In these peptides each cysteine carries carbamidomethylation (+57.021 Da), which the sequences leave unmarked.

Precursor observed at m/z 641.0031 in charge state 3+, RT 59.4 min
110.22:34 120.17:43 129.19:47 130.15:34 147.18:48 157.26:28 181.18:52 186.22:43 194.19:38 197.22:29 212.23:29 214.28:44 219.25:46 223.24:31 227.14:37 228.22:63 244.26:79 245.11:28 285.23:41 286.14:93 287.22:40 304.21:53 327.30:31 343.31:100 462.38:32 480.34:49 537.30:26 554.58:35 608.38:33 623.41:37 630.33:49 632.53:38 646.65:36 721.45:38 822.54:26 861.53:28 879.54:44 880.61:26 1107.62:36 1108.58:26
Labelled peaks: {"y1 +K": 147.18, "y3 +PV": 343.31, "y4 +H": 480.34, "y5 +Q": 608.38, "y6 +L": 721.45, "y7 +T": 822.54, "y8 +G": 879.54, "y10 +NN": 1107.62, "y10++": 554.58, "y12++ +AL": 646.65, "b1 +[Acetyl]-N": 157.26, "b2 +M[Oxidation]": 304.21, "b5 +INV": 630.33, "y2-H2O": 228.22, "y4-H2O": 462.38, "y8-H2O": 861.53, "b2-H2O": 286.14, "a1 or y1-H2O": 129.19, "H immonium": 110.22, "y8 13C": 880.61, "y10 13C": 1108.58}
Peptide: [Acetyl]-NM[Oxidation]INVALNNGTLQHPVK
Confidence: 90%
Modified residues: acetylation on the N-terminus and oxidation on M2 | Chemical formula: C82H137N25O26S | Theoretical neutral mass: 1919.9887 Da | Precursor mass error: -0.7 ppm | Explained intensity: 55% | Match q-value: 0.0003 | Stretches of unproven order: I3-V5, A6-L7, P15-V16

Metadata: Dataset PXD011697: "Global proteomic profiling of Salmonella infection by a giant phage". Biological source: Salmonella phage SPN3US. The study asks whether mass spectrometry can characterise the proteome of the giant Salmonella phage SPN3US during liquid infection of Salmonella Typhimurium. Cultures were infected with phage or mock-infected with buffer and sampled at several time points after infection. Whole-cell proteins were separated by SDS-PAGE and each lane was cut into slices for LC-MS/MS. Experimental condition: material: cells; medium: M9CA medium with glucose. Protein cleavage by trypsin. Data acquired on Orbitrap Fusion Lumos. Fragments were measured at unit resolution, so match them within 0.5 m/z.